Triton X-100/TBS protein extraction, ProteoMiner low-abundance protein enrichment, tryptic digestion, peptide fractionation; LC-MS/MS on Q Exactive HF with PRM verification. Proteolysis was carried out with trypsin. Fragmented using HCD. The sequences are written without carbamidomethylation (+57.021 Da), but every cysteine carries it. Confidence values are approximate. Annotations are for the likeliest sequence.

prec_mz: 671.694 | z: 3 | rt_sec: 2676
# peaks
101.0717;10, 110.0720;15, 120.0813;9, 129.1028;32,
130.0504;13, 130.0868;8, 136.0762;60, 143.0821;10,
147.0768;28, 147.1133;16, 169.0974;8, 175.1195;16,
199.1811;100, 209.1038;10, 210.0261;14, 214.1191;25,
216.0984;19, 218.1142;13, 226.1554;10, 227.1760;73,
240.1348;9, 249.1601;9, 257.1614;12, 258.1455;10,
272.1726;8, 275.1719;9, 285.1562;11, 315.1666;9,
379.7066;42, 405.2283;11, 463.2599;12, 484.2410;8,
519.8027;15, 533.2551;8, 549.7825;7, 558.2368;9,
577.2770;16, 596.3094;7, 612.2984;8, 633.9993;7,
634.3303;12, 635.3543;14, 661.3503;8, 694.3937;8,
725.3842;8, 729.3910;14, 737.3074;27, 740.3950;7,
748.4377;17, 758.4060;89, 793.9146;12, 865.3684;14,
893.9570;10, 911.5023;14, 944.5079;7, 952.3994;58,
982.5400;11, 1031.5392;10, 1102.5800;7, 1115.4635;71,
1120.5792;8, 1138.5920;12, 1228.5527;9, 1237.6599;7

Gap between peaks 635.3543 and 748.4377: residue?
Delta = 113.0834; match: leucine or isoleucine (L/I) (residue mass 113.0841).

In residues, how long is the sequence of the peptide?
18 residues.

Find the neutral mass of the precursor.
Using (m/z − 1.00728) × 3, the mass is 2012.060 Da.

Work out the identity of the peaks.
y1+ 147.1133, y2+ 275.1719, y4+ 533.2551, y5+ 661.3503, y6+ 758.4060, y6++ 379.7066, y8+ 944.5079, y9+ 1031.5392, y10+ 1102.5800, y13++ 725.3842, y14++ 793.9146, y16++ 893.9570, y16+++ 596.3094, y17+++ 633.9993, b2+ 227.1760, b6+ 635.3543, b7+ 748.4377, b8+ 911.5023, b9+ 982.5400, y1-H2O+ 129.1028, y1-NH3+ 130.0868, y2-H2O+ 257.1614, y2-NH3+ 258.1455, y6-H2O+ 740.3950, b11-H2O+ 1138.5920, b12-H2O+ 1237.6599, a2+ 199.1811, int(AH) 209.1038, int(PK) 226.1554, int(PKEE) 484.2410, int(PKEEQ) 612.2984, imm Q 101.0717, imm H 110.0720, imm Y 136.0762, y17+++ M+1 634.3303

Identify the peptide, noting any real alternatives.
LLEAHALYASSVPKEEQK
Match confidence: 0.99
Runners-up: none found